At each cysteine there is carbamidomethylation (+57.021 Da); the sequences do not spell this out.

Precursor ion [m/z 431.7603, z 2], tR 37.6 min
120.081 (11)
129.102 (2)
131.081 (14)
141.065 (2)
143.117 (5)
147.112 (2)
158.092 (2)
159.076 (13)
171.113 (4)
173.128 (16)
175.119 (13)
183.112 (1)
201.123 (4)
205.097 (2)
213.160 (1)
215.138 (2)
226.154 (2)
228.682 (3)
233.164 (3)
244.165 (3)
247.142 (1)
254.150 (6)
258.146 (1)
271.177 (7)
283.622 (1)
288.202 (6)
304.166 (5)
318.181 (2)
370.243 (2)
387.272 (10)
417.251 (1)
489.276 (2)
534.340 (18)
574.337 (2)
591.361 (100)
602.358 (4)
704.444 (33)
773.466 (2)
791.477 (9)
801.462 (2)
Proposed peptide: ASLGFVLR (99%)
Precursor mass error: -1.4 ppm; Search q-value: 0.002
Peak annotations:
120.081 (11) immonium F
129.102 (2) ?
131.081 (14) a2+
141.065 (2) b2-H2O+
143.117 (5) int(LG-CO)
147.112 (2) ?
158.092 (2) y1-NH3+
159.076 (13) b2+
171.113 (4) int(LG)
173.128 (16) int(SL-CO)
175.119 (13) y1+
183.112 (1) int(SL-H2O)
201.123 (4) int(SL)
205.097 (2) int(GF)
213.160 (1) int(VL)
215.138 (2) ?
226.154 (2) ?
228.682 (3) ?
233.164 (3) ?
244.165 (3) a3+
247.142 (1) int(FV)
254.150 (6) b3-H2O+
258.146 (1) int(SLG)
271.177 (7) y2-NH3+
283.622 (1) ?
288.202 (6) y2+
304.166 (5) int(GFV)
318.181 (2) int(LGF)
370.243 (2) y3-NH3+
387.272 (10) y3+
417.251 (1) int(LGFV)
489.276 (2) ?
534.340 (18) y4+
574.337 (2) y5-NH3+
591.361 (100) y5+
602.358 (4) ?
704.444 (33) y6+
773.466 (2) y7-H2O+
791.477 (9) y7+
801.462 (2) ?

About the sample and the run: For digestion, trypsin was used. Mass spectrometer: Q Exactive HF. Fragmentation method: HCD.